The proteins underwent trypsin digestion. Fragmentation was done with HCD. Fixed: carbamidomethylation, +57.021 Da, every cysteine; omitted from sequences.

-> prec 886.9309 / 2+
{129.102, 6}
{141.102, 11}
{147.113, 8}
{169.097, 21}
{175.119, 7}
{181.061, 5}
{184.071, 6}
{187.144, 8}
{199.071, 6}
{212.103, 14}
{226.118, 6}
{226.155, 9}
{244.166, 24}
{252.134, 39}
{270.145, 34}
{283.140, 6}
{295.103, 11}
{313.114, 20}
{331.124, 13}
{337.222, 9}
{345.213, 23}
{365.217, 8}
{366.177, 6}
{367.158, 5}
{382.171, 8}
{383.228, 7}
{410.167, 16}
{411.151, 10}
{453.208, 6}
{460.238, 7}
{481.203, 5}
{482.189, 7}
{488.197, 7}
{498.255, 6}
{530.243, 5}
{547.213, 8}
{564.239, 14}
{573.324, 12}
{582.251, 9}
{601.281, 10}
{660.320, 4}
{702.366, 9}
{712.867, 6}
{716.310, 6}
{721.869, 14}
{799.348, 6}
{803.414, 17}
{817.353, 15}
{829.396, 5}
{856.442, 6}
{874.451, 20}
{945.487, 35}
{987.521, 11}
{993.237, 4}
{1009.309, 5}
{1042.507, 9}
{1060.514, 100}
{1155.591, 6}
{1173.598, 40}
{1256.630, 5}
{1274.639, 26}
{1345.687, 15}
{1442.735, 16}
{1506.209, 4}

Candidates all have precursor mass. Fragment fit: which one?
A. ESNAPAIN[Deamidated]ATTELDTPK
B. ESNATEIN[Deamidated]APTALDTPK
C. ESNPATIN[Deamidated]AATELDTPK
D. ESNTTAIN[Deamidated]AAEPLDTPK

Candidate C. The b and y ion matches total 11 for A, 8 for B, 16 for C and 8 for D.

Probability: 99%
Matched peaks: 1060.51 [y10] | 1173.60 [y11] | 252.13 [internal PAT-18] | 945.49 [y9] | 270.15 [internal PAT] | 1274.64 [y12] | 244.17 [y2] | 345.21 [y3] | 169.10 [internal PA] | 874.45 [y8] | 313.11 [b3-18] | 803.41 [y7] | 410.17 [b4-18] | 1442.74 [y14] | 1345.69 [y13] | 212.10 [internal NP] | 721.87 [y14^2+] | 331.12 [b3] | 573.32 [y5] | 141.10 [internal PA-28] | 411.15 [b4-17] | 702.37 [y6] | 1042.51 [y10-18] | 582.25 [b6-18] | 226.16 [y2-18] | 147.11 [y1] | 460.24 [y4] | 482.19 [b5-17] | 383.23 [internal PATI] | 283.14 [internal NPA] | 712.87 [y14-18^2+] | 498.26 [internal PATIN[Deamidated]] | 1155.59 [y11-18] | 129.10 [y1-18] | 856.44 [y8-18] | 199.07 [b2-18] | 1256.63 [y12-18] | 481.20 [b5-18]